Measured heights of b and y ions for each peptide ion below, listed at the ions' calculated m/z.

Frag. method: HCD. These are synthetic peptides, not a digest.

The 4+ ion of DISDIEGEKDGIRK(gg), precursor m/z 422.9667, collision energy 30
131.081 70 y1(2+)
229.118 460 b2
261.156 539 y1
265.674 50 y3(2+)
316.150 210 b3
320.514 80 y7(3+)
415.746 270 y6(2+)
417.257 130 y2
480.267 829 y7(2+)
508.778 769 y8(2+)
530.341 220 y3
573.299 909 y9(2+)
587.362 270 y4
629.841 999 y10(2+)
687.355 390 y11(2+)
702.389 699 y5
830.484 140 y6
959.527 110 y7
1016.548 120 y8

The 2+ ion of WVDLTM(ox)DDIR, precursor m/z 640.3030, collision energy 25
175.119 40 y1
286.155 300 b2
288.203 190 y2
401.182 150 b3
403.230 20 y3
514.266 40 b4
518.257 40 y4
547.263 20 y9(2+)
615.314 20 b5
665.292 110 y5
766.340 280 y6
879.424 150 y7
992.403 40 b8
994.451 999 y8
1093.519 130 y9

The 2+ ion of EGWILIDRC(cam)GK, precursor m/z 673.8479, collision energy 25
147.113 30 y1
204.134 20 y2
364.165 60 y3
373.151 539 b3
431.234 50 y7(2+)
486.235 250 b4
487.776 180 y8(2+)
520.266 420 y4
580.816 300 y9(2+)
599.319 240 b5
609.327 290 y10(2+)
635.293 360 y5
712.403 70 b6
748.377 629 y6
827.430 120 b7
861.461 999 y7
974.545 270 y8
983.531 30 b8
1143.562 20 b9
1200.583 70 b10

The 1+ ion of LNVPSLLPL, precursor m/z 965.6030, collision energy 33
228.134 819 b2
229.155 679 y2
327.203 380 b3
342.239 80 y3
424.255 80 b4
511.287 150 b5
624.372 689 b6
639.408 270 y6
737.456 999 b7
738.476 40 y7

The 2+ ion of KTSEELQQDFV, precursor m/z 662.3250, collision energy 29
118.086 130 y1
230.150 60 b2
265.155 509 y2
317.182 30 b3
344.679 30 b6(2+)
380.182 30 y3
408.709 100 b7(2+)
446.225 120 b4
472.738 70 b8(2+)
508.240 70 y4
530.251 240 b9(2+)
575.267 280 b5
603.786 30 b10(2+)
636.299 30 y5
688.351 500 b6
749.383 20 y6
816.410 519 b7
944.468 180 b8
1059.495 999 b9
1206.564 110 b10

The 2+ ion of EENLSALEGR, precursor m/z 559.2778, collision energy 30
175.119 50 y1
232.140 140 y2
259.092 100 b2
361.183 140 y3
373.135 130 b3
474.267 210 y4
486.219 20 b4
545.304 410 y5
632.336 999 y6
745.420 160 y7
859.463 260 y8
988.506 20 y9

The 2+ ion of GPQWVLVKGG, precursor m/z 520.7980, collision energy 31
133.061 60 y2
155.081 350 b2
261.156 999 y3
283.140 350 b3
360.224 380 y4
443.761 20 y8(2+)
454.771 10 b8(2+)
469.219 210 b4
473.308 500 y5
483.282 30 b9(2+)
492.287 180 y9(2+)
568.288 160 b5
572.377 509 y6
681.372 140 b6
758.456 529 y7
780.440 120 b7
886.515 150 y8

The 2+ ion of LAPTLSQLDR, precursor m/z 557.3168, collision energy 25
185.128 40 b2
465.256 999 y8(2+)
500.775 30 y9(2+)
618.321 50 y5
731.405 40 y6
832.452 20 y7
929.505 60 y8

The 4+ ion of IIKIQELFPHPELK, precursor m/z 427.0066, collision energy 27
147.113 140 y1
227.175 90 b2
243.650 90 y4(2+)
260.197 370 y2
312.179 70 y5(2+)
355.270 80 b3
360.706 370 y6(2+)
363.231 20 b6(2+)
389.239 40 y3
419.773 10 b7(2+)
434.240 90 y7(2+)
482.610 30 b12(3+)
486.292 719 y4
490.782 40 y8(2+)
493.617 889 y12(3+)
531.312 999 y13(3+)
555.303 50 y9(2+)
619.332 140 y10(2+)
623.351 100 y5
675.874 370 y11(2+)
720.404 659 y6
723.411 70 b12(2+)
725.456 120 b6
739.922 110 y12(2+)
838.540 20 b7
867.472 170 y7
980.556 60 y8
1109.599 140 y9

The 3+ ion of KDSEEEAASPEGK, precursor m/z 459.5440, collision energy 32
147.113 60 y1
204.134 420 y2
215.618 200 y4(2+)
244.129 160 b2
259.134 100 y5(2+)
331.161 50 b3
333.177 120 y3
359.648 20 b6(2+)
430.230 999 y4
460.204 130 b4
517.262 599 y5
588.299 500 y6
589.246 340 b5
659.336 280 y7
718.289 500 b6
788.378 40 y8
789.326 250 b7
860.363 80 b8

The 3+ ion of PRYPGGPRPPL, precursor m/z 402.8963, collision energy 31
132.102 30 y1
209.116 50 b3(2+)
229.155 160 y2
254.161 490 b2
286.153 90 b5(2+)
290.184 80 y5(2+)
314.664 40 b6(2+)
326.207 190 y3
417.224 410 b3
441.241 999 b8(2+)
482.309 100 y4
489.767 300 b9(2+)
555.314 70 y10(2+)
571.299 60 b5
579.361 330 y5
628.320 170 b6
636.383 230 y6
693.404 310 y7

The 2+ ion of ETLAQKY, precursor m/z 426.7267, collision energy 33
182.081 290 y1
231.098 130 b2
255.140 20 y4(2+)
310.176 999 y2
311.682 50 y5(2+)
344.182 20 b3
438.235 200 y3
509.272 699 y4
622.356 220 y5
723.404 30 y6

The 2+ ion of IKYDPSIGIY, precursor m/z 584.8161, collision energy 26
182.081 999 y1
242.186 110 b2
295.165 130 y2
352.187 70 y3
405.250 30 b3
409.226 20 b7(2+)
437.737 370 b8(2+)
465.271 30 y4
494.279 170 b9(2+)
520.277 230 b4
617.329 20 b5
649.356 180 y6
704.361 80 b6
764.383 10 y7
817.445 230 b7
874.467 919 b8
927.446 30 y8
987.551 619 b9
1055.541 40 y9

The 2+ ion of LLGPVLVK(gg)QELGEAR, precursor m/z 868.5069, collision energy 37
175.119 240 y1
227.175 110 b2
246.156 230 y2
284.197 70 b3
432.220 150 y4
480.318 110 b5
522.775 50 y8(2+)
545.304 250 y5
674.347 210 y6
802.405 539 y7
1044.543 999 y8
1143.612 949 y9
1256.696 649 y10
1355.764 160 y11
1452.817 110 y12
1509.838 250 y13